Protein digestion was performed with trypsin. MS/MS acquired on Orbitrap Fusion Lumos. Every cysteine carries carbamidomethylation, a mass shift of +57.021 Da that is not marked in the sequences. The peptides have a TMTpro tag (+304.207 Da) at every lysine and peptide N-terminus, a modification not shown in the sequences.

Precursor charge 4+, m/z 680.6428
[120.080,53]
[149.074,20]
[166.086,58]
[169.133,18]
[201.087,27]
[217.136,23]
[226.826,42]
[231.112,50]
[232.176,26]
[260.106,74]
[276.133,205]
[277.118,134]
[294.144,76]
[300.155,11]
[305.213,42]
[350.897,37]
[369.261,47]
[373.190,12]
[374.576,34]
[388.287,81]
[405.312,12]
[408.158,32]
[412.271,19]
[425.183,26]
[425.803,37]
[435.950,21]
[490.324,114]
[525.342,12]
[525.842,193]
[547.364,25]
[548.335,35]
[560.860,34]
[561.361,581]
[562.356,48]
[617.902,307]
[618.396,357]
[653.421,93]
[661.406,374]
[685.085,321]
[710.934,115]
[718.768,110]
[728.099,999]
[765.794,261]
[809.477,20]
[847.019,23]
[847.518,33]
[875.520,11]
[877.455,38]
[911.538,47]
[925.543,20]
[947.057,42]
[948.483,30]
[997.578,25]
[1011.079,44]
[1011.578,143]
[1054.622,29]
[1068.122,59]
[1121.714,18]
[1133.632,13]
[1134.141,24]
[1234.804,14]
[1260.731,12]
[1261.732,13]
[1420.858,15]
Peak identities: 120.080 (imm(F)), 166.086 (y1), 201.087 (int(EA)), 260.106 (int(MQ)), 276.133 (y2-H2O), 277.118 (y2-NH3), 294.144 (y2), 300.155 (int(LAD)), 305.213 (whole tag), 369.261 (b1++), 373.190 (int(LMQ)), 408.158 (y3-NH3), 425.183 (y3), 425.803 (b2++), 490.324 (b3++), 525.842 (b4++), 548.335 (int(DK)), 561.361 (b5++), 617.902 (b6++), 618.396 (b9+++), 653.421 (b7++), 661.406 (b10+++), 685.085 (b11+++), 710.934 (b8++), 728.099 (b12+++), 765.794 (b13+++), 809.477 (b14+++), 1121.714 (b5), 1234.804 (b6), 1420.858 (b8)
Interpretation: KIEAALADKEAELMQF (99%)
Mods: only the fixed ones | Elemental formula: C104[13C]21H206N22[15N]6O35S | Calculated mass: 2718.5448 Da | Precursor error: -1.0 ppm | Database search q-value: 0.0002 | Residues whose order the peaks leave open: none